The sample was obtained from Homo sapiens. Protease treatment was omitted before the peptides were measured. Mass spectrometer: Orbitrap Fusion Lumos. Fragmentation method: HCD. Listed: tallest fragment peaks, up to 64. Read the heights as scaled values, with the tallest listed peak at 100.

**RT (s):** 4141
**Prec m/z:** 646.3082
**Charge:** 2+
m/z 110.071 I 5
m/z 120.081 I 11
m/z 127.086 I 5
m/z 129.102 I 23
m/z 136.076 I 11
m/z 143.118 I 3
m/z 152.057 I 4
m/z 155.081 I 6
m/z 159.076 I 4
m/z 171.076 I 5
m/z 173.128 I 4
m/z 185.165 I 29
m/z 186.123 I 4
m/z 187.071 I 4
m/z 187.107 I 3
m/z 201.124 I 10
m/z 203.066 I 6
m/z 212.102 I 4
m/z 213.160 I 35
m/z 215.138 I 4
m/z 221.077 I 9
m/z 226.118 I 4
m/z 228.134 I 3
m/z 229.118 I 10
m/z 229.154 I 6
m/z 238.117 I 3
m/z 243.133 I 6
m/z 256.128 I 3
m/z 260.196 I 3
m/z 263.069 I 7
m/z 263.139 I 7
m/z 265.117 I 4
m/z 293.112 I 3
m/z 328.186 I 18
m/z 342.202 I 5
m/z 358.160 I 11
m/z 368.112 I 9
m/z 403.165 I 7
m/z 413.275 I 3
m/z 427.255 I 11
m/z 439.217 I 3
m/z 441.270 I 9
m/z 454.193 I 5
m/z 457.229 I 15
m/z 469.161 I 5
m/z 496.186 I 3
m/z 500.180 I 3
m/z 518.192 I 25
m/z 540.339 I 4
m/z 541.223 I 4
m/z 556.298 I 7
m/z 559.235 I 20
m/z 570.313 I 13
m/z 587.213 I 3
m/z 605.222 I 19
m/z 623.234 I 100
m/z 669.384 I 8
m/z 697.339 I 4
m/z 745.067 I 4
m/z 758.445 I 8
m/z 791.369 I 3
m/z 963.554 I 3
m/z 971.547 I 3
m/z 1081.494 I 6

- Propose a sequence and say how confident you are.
  VLVDLEPGTM(ox)DS
How sure: confident, 99%

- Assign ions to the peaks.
  a2 185.165, y2-H2O 203.066, b2 213.160, y2 221.077, internal PGT-H2O 238.117, internal PGT 256.128, internal LVD 328.186, internal DLE 358.160, y3 368.112, internal PGTM(ox) 403.165, b4 427.255, internal LVDL 441.270, internal VDLE 457.229, y4 469.161, internal PGTM(ox)D 518.192, b5 540.339, y6-CH4SO 559.235, y6-H2O 605.222, y6 623.234, b6 669.384

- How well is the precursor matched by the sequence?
  With a calculated m/z of 646.3079, the error comes to +0.4 ppm.

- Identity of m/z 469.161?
  At m/z 469.161 the ion is y4, which denotes the last 4 residues (TMDS), charge 1+.

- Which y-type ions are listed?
  y2, y3, y4 and y6.